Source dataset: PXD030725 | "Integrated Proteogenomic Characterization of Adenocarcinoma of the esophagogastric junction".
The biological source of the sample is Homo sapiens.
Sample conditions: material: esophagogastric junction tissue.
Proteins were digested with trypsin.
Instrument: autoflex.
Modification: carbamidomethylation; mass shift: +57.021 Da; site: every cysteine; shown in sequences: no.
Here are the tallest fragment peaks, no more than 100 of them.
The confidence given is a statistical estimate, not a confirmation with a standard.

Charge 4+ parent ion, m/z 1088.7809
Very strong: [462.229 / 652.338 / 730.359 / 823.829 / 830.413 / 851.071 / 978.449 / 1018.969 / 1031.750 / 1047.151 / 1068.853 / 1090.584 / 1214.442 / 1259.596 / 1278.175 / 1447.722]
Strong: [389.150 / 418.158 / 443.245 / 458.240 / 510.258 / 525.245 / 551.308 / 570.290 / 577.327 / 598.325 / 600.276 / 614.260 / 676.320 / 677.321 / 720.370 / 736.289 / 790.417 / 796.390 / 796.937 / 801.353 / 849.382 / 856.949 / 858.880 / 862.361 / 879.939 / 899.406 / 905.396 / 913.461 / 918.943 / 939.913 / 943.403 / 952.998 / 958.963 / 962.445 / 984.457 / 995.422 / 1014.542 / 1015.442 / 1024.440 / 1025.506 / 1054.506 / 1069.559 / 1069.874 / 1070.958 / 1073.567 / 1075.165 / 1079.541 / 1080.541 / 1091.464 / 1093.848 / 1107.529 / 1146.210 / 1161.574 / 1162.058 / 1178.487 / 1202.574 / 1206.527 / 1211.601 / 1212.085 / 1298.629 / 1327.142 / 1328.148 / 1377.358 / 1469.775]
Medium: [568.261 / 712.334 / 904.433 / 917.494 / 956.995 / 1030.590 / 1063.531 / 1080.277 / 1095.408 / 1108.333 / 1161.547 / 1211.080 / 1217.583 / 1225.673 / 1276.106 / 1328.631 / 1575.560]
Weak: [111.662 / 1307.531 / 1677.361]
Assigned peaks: 918.943 [y15²⁺]; 1018.969 [y17²⁺ +AE]; 1054.506 [y18²⁺ +A]; 1161.547 [y20²⁺ +IT]; 1211.080 [y21²⁺ +V]; 462.229 [b4]; 676.320 [b6 +VD]; 917.494 [b8 +IK]; 1014.542 [b9 +P]; 730.359 [b13²⁺]; 1146.210 [b30³⁺]; 652.338 [y6-H2O]; 1202.574 [y21-NH3²⁺]; 1063.531 [b19-H2O²⁺]
Top candidate: SFNIVDIKPANMEELTEVITAAEFHPHQCNVFVYSSSK, probability 0.90
Theoretical neutral mass: 4351.0929 Da
Precursor mass error: +0.4 ppm
Explained intensity: 15%
Bond coverage: 11 of 37
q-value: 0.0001
Taxon: Homo sapiens
Neutral mass: 4351.094 Da